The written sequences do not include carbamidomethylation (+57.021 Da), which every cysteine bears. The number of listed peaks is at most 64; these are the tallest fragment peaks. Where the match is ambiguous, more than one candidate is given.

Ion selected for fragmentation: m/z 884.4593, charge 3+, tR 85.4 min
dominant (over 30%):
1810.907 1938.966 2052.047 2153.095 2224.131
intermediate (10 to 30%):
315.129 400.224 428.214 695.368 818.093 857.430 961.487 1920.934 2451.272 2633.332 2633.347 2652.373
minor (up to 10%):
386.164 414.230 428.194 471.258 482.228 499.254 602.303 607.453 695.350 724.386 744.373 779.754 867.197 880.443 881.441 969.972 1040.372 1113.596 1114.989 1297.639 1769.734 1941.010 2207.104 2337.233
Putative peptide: AENIATIQPLITW(+31.99)VDTEHNAVQR, probability 0.35; something unlisted, probability 0.65
Measured neutral mass: 2650.356 Da
Matched peaks: b_3 315.129, b_4 428.214, a_5 471.258, b_5-NH3 482.228, b_5 499.254, b_7-H2O 695.368, y_6 724.386, y_14++ 857.430, y_15 1810.907, y_16 1938.966, y_17 2052.047, y_18 2153.095, y_19-NH3 2207.104, y_19 2224.131, y_20 2337.233, y_21 2451.272

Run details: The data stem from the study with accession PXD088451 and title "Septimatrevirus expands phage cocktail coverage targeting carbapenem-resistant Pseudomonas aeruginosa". The peptides result from digestion with trypsin. Instrument of acquisition: timsTOF HT.